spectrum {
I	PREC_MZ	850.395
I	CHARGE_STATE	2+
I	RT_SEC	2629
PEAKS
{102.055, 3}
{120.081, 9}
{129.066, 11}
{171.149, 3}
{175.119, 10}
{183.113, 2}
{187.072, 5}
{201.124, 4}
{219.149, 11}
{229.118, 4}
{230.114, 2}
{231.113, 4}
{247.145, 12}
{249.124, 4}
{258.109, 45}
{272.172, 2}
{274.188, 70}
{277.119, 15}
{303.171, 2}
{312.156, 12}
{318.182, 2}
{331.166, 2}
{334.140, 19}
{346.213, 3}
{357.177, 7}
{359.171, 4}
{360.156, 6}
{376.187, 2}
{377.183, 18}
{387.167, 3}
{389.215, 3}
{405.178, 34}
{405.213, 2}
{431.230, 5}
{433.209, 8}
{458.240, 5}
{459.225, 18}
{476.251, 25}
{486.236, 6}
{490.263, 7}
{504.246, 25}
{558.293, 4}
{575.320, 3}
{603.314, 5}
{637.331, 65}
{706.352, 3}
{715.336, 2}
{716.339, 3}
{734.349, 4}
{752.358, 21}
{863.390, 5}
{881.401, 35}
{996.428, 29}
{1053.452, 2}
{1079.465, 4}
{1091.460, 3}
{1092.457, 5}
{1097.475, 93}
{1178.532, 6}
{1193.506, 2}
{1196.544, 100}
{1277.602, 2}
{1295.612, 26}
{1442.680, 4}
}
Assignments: 175.12: y1 | 274.19: y2 | 389.22: y3 | 490.26: y4 | 637.33: y5 | 752.36: y6 | 881.40: y7 | 996.43: y8 | 1097.48: y9 | 1196.54: y10 | 1295.61: y11 | 1442.68: y12 | 129.07: b2 | 258.11: b3 | 405.18: b4 | 504.25: b5 | 603.31: b6 | 734.35: y6-H2O | 863.39: y7-H2O | 1079.47: y9-H2O | 1178.53: y10-H2O | 1277.60: y11-H2O | 387.17: b4-H2O | 486.24: b5-H2O | 1193.51: b11-NH3 | 230.11: a3 | 377.18: a4 | 476.25: a5 | 575.32: a6 | 183.11: internal-VT-H2O | 187.07: internal-GE | 201.12: internal-VT | 219.15: internal-FV-CO | 231.11: internal-FT-H2O | 247.15: internal-FV | 249.12: internal-FT | 277.12: internal-EF | 334.14: internal-GEF | 346.21: internal-FVV | 376.19: internal-EFV | 433.21: internal-GEFV | 102.06: E immonium | 120.08: F immonium
Candidate sequences:
1. AGEFVVTDEN(+0.98)FTDVR	99%
Modified residues: deamidation on N10; Calculated mass: 1698.7737 Da; Matched intensity: 89%; Cleavages seen: 13 of 14; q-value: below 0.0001; Residues the ladder does not order: A1-G2

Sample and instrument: Origin (species): Prevotella intermedia ATCC 25611 = DSM 20706. Prevotella intermedia was fractionated into membrane, soluble, detergent-extracted inner membrane and outer membrane vesicle samples to characterise its O-glycoproteome. Some membrane and vesicle samples were partially deglycosylated with trifluoromethanesulfonic acid. Proteins were separated by SDS-PAGE into 12 gel segments, digested and analysed by LC-MS/MS. Sample details: strain: ATCC 25611. Digest: trypsin. Tandem mass spectra were obtained on Orbitrap Fusion Lumos.